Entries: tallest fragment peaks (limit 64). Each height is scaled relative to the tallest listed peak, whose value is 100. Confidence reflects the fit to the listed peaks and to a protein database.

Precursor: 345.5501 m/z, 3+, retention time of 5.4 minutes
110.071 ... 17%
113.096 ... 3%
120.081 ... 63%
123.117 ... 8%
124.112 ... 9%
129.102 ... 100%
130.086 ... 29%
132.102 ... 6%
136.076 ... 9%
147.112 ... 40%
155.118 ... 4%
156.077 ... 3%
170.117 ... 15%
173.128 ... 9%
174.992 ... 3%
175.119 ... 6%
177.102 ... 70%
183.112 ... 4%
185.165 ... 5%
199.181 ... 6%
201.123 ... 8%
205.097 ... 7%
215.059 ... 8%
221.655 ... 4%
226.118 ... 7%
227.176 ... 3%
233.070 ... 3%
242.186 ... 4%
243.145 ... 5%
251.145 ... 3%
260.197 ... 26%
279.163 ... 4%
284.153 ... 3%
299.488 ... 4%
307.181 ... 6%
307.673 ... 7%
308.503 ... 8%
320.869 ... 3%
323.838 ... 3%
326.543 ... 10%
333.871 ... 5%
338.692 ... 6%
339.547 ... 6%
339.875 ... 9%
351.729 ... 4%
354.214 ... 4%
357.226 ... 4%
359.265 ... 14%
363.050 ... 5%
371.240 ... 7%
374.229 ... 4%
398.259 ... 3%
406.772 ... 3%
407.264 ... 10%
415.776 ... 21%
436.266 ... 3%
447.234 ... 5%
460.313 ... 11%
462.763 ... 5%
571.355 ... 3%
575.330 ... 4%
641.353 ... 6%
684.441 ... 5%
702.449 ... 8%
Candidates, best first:
* GFKNKTVLK (prob. 0.99)
Mods: none
Formula: C48H83N13O12
Theoretical neutral mass: 1033.6284 Da
Cleavages seen: 8 of 8
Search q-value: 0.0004
Taxon: Homo sapiens
Order not fixed by the main ion series: none
Assignments: 120.081 -> immonium F; 129.102 -> y1-H2O; 130.086 -> y1-NH3; 147.112 -> y1; 173.128 -> internal TV-CO; 177.102 -> a2; 183.112 -> internal TV-H2O; 201.123 -> internal TV; 205.097 -> b2; 221.655 -> y4-H2O^2; 242.186 -> y2-H2O; 243.145 -> internal KN; 260.197 -> y2; 279.163 -> b5-H2O^2; 326.543 -> y8^3; 338.692 -> b6^2; 339.547 -> precursor-H2O^3; 339.875 -> precursor-NH3^3; 351.729 -> y6^2; 359.265 -> y3; 371.240 -> internal KNK; 406.772 -> y7-H2O^2; 407.264 -> y7-NH3^2; 415.776 -> y7^2; 447.234 -> b4; 460.313 -> y4; 575.330 -> b5; 684.441 -> y6-H2O; 702.449 -> y6

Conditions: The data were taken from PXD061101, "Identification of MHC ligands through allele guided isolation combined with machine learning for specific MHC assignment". The sample was taken from Homo sapiens. The samples were not digested with a protease. MS2 spectra: HCD, acquired on Q Exactive.